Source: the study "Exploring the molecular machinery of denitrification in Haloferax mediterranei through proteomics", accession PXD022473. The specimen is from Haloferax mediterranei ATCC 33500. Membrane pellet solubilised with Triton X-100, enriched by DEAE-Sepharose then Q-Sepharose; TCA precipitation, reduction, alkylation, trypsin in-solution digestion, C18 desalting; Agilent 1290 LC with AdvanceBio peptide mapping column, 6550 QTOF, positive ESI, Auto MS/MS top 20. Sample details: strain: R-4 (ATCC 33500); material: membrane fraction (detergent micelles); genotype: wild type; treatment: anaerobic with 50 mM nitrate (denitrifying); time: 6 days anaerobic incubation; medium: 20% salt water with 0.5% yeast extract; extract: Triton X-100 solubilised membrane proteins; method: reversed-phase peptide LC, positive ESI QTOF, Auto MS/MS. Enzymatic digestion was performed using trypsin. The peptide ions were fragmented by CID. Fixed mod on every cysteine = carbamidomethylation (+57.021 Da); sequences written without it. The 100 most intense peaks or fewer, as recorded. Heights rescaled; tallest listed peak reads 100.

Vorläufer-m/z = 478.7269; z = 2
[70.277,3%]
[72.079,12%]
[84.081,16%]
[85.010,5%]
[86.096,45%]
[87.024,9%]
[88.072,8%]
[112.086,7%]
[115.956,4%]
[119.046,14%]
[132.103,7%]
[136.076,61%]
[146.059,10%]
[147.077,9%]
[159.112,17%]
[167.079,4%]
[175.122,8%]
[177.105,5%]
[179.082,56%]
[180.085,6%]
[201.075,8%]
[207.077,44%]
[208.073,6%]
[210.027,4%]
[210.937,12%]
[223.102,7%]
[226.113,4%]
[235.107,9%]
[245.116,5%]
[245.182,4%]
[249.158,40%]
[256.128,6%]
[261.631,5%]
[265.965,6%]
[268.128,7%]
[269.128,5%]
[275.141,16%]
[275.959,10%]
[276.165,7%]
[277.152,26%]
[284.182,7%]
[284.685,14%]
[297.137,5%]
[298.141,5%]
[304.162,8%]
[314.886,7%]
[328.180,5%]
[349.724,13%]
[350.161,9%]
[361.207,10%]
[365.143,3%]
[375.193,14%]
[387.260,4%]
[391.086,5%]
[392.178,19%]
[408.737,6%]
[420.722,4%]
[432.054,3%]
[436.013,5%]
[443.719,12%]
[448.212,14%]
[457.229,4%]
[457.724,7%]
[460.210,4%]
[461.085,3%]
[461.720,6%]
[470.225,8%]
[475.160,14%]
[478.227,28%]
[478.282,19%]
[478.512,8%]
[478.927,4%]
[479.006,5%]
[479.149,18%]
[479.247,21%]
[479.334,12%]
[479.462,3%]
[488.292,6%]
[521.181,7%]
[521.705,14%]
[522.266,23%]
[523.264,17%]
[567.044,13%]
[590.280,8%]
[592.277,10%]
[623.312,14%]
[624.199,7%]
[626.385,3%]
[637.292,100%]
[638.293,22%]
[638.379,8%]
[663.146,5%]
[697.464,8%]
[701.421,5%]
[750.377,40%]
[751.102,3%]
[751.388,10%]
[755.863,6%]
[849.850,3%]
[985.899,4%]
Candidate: (+43.01)-YLDFAER 0.90
Elemental formula: C43H61N11O14 | Calculated monoisotopic mass: 955.4399 Da | Share of listed intensity explained: 36% | Cleavages seen: 6 of 6 | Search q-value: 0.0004 | From protein: A-type ATP synthase subunit B (atpB, I3R1D2) | Precursor neutral mass: 955.439 Da | Stretches of unproven order: none
Fragment annotation: y1 = 175.12, y2 = 304.16, y3 = 375.19, y4 = 522.27, y5 = 637.29, y6 = 750.38, b1 = 207.08, a1 = 179.08, immonium L/I = 86.10, immonium R-NH3 = 112.09, immonium Y = 136.08, a1 iso1 = 180.09, y5 iso1 = 638.29